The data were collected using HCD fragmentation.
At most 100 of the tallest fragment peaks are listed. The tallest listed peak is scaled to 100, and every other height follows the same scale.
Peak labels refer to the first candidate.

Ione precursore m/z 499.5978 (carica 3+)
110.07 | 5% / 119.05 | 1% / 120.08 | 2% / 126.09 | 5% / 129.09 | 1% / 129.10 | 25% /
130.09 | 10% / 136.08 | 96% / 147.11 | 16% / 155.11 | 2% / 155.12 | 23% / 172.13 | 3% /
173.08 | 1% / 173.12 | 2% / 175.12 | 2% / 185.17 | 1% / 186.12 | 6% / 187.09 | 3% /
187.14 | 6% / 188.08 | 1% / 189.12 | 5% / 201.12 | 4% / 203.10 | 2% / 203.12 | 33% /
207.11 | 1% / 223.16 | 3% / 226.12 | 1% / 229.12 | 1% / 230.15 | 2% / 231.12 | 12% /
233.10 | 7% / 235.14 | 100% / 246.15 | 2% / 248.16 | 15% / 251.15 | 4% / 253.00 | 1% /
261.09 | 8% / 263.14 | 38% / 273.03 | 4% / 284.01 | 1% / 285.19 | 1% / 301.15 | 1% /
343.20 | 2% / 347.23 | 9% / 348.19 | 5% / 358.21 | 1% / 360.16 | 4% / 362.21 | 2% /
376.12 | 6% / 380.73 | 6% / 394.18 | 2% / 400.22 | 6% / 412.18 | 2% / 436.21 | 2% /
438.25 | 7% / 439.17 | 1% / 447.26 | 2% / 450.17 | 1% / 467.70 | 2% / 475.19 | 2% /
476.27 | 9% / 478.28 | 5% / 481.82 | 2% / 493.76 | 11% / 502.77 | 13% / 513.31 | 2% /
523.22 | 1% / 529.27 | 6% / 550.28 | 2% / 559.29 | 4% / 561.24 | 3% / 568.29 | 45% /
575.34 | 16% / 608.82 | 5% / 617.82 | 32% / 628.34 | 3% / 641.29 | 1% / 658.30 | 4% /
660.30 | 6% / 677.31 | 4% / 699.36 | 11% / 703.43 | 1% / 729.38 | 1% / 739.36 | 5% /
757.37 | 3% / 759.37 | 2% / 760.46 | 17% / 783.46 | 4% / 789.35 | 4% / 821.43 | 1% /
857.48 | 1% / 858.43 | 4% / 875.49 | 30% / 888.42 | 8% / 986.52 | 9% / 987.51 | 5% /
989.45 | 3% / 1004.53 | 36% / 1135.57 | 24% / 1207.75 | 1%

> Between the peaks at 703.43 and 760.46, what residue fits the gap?
The distance between the peaks is 57.03, which fits the residue mass of glycine (G), 57.02.

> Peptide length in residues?
It contains 13 residues.

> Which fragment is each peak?
y1 = 147.11, y2 = 248.16, y3 = 347.23, y4 = 476.27, y5 = 575.34, y6 = 703.43, y7 = 760.46, y7²⁺ = 380.73, y8 = 875.49, y8²⁺ = 438.25, y9 = 1004.53, y9²⁺ = 502.77, y10 = 1135.57, y10²⁺ = 568.29, y11²⁺ = 617.82, y12²⁺ = 699.36, b2 = 263.14, b3 = 362.21, y1-H2O = 129.10, y1-NH3 = 130.09, y2-H2O = 230.15, y8-H2O = 857.48, y9-H2O = 986.52, y9-NH3 = 987.51, y9-H2O²⁺ = 493.76, y10-H2O²⁺ = 559.29, y11-H2O²⁺ = 608.82, a2 = 235.14, int(GK) = 186.12, int(VT) = 201.12, int(VM-CO) = 203.12, int(VE) = 229.12, int(VM) = 231.12, int(ME-CO) = 233.10, int(ME) = 261.09, int(GKV) = 285.19, int(DGK) = 301.15, int(VME) = 360.16, int(MED) = 376.12, int(DGKV) = 400.22, int(VMED) = 475.19, imm Y = 136.08

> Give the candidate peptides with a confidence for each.
  VYVMEDGKVEVTK (prob. 99%)

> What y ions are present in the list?
y1, y2, y3, y4, y5, y6, y7, y8, y9, y10, y11 and y12.